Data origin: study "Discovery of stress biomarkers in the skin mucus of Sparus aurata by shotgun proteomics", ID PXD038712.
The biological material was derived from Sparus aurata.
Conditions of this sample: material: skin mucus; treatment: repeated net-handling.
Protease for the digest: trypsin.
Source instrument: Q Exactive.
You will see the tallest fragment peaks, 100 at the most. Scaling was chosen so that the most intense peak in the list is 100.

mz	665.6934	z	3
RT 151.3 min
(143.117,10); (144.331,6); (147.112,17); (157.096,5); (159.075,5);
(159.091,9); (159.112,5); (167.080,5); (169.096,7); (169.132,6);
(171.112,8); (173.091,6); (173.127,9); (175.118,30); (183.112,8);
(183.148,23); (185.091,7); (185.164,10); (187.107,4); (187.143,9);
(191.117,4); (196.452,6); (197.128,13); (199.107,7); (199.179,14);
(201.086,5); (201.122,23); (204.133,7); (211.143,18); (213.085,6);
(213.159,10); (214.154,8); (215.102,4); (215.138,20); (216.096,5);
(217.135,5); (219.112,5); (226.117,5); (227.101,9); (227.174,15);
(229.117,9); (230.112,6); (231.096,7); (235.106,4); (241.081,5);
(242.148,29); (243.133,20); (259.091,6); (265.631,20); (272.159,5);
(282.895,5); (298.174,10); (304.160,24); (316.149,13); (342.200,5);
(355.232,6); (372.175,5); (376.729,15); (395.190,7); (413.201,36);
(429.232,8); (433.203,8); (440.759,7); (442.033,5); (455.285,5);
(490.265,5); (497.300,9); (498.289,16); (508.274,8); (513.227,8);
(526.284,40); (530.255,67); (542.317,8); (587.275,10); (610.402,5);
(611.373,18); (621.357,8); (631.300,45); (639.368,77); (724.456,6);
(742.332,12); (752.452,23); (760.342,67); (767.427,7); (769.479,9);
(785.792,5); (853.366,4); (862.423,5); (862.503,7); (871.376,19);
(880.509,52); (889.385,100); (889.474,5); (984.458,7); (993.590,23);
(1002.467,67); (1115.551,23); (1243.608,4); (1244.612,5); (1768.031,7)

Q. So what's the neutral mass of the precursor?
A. Using (m/z − 1.00728) × 3, the mass is 1994.058 Da.

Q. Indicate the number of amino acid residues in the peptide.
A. Number of residues: 17.

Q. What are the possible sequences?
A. PLSDLLLQILEETPEER 0.99

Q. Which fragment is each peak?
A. 889.385 y(7) | 639.368 b(6) | 1002.467 y(8) | 530.255 y(4) | 760.342 y(6) | 880.509 b(8) | 631.300 y(5) | 526.284 b(5) | 413.201 b(4) | 175.118 y(1) | 242.148 internal LQ | 304.160 y(2) | 752.452 b(7) | 201.122 internal LS | 1115.551 y(9) | 993.590 b(9) | 183.148 a(2) | 265.631 y(4)^2+ | 243.133 internal LE | 215.138 internal LE-CO | 871.376 y(7)-H2O | 611.373 a(6) | 211.143 b(2) | 498.289 a(5) | 227.174 internal LL | 199.179 internal LL-CO | 316.149 internal LSD | 742.332 y(6)-H2O | 298.174 b(3) | 173.127 internal LS-CO | 227.101 internal PE | 229.117 internal DL | 429.232 internal LSDL | 513.227 y(4)-NH3 | 171.112 internal TP-CO | 621.357 b(6)-H2O | 433.203 y(3) | 508.274 b(5)-H2O | 183.112 internal LS-H2O | 214.154 internal LQ-CO | 862.503 b(8)-H2O | 395.190 b(4)-H2O | 199.107 internal TP | 984.458 y(8)-H2O | 231.096 internal ET | 259.091 internal EE | 724.456 a(7) | 213.085 internal ET-H2O | 355.232 internal LLQ | 241.081 internal EE-H2O | 455.285 internal DLLL | 372.175 internal LEE | 1244.612 y(10) M+1 | 342.200 internal DLL | 1243.608 y(10)

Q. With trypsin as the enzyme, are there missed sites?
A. No missed cleavages.

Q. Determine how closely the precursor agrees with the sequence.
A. The m/z should be 665.6930 in theory, so the error is +0.6 ppm.

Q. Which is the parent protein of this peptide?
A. Platelet-activating factor acetylhydrolase IB subunit alpha2 (PAFAH1B2, A0A671XAW1), residues 224 to 240.

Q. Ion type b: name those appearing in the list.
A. b2, b3, b4, b5, b6, b7, b8 and b9.